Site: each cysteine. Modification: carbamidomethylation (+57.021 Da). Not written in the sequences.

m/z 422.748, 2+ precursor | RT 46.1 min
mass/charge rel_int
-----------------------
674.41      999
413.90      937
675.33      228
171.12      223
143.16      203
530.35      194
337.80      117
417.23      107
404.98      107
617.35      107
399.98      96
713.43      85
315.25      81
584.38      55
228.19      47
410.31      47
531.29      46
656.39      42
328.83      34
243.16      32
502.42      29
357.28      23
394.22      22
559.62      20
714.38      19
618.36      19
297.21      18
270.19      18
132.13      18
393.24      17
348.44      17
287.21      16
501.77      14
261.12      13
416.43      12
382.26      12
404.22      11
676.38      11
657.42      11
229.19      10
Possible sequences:
* GLGSLREL	0.99
Mods: none
Matched intensity: 90%
Backbone bonds with an ion: 7 of 7
Source protein: Insulin-like growth factor-binding protein complex acid labile subunit (IGFALS, P35858)
Peptide ends: one end was not made by the enzyme
Ions assigned:
132.13,y1
417.23,y3
530.35,y4
617.35,y5
674.41,y6
337.80,y6^2+
394.22,y7^2+
171.12,b2
228.19,b3
315.25,b4
584.38,b6
713.43,b7
357.28,b7^2+
243.16,y2-H2O
656.39,y6-H2O
328.83,y6-H2O^2+
410.31,b5-H2O
143.16,a2
413.90,precursor-H2O^2+
531.29,y4 iso1
618.36,y5 iso1
675.33,y6 iso1
714.38,b7 iso1

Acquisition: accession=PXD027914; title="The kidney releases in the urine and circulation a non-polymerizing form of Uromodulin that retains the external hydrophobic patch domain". Species: Homo sapiens. Sample conditions: method: Orbitrap Fusion Lumos, chymotrypsin digest, CID. Protease used: chymotrypsin. Fragmentation was carried out by CID. MS2 resolution: low (0.5 m/z tolerance).